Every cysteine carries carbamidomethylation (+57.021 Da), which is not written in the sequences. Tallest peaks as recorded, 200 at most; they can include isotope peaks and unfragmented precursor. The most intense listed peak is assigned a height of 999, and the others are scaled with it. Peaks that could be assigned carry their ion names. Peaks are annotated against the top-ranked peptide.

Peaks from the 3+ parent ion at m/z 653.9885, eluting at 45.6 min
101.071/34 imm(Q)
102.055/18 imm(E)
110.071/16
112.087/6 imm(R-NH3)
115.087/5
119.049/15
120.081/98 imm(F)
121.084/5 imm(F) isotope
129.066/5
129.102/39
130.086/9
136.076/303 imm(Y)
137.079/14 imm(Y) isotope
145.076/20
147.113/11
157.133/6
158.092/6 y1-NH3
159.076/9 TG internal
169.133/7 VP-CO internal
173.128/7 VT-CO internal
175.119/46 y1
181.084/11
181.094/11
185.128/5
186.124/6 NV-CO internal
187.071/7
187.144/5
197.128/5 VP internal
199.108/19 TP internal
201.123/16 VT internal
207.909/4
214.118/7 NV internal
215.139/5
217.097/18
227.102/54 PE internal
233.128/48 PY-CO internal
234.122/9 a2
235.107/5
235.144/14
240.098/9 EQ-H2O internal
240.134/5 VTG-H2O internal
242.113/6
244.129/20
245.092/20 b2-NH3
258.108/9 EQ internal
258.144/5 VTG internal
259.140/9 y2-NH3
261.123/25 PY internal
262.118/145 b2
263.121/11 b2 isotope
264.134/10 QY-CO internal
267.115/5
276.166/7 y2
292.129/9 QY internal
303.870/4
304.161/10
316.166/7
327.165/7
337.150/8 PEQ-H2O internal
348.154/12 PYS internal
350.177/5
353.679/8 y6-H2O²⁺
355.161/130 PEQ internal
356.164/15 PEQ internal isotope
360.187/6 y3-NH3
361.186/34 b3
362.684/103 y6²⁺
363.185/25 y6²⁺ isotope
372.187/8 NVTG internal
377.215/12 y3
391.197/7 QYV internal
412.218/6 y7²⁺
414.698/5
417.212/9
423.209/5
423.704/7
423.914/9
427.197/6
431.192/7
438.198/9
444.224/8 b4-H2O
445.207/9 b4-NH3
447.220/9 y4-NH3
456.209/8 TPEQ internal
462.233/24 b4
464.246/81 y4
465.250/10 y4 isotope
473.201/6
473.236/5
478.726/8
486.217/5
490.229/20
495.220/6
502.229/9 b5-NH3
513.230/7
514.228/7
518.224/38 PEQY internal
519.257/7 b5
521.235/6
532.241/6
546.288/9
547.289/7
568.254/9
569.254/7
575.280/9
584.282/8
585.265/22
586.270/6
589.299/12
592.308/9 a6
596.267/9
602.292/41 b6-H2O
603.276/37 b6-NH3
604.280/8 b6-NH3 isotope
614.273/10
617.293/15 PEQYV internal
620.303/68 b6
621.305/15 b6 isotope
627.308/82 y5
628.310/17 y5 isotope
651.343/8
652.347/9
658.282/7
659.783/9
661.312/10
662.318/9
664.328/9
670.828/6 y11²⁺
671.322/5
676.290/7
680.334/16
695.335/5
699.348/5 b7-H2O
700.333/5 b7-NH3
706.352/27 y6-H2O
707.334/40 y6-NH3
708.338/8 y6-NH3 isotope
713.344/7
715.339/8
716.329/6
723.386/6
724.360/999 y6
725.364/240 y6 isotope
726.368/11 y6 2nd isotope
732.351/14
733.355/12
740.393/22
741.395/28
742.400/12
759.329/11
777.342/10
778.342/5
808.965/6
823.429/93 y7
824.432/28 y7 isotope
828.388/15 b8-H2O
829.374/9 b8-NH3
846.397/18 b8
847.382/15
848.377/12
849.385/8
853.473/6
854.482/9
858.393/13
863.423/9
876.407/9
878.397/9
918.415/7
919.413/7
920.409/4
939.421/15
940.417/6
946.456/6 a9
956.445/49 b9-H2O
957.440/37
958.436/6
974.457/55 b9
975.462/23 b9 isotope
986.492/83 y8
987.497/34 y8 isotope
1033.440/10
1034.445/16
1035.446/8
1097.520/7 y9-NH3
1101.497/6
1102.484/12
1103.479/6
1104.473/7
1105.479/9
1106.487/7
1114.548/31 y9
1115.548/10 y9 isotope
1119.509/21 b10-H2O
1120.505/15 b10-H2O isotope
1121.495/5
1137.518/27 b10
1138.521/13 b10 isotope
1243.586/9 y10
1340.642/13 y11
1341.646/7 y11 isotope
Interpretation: FNVTGTPEQYVPYSTTR (0.99)
Mods: none
Formula: C88H130N22O29
Monoisotopic mass: 1958.9374 Da
Precursor error: +3.2 ppm
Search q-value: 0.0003
Protein: NADH dehydrogenase [ubiquinone] 1 alpha subcomplex subunit 12 (NDUFA12, Q9UI09)
Protein positions: 115-131
Taxon: Homo sapiens
Precursor neutral mass: 1958.944 Da

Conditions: The sample comes from Homo sapiens. The digesting enzyme was trypsin. Instrument: Q Exactive (fragmentation by HCD).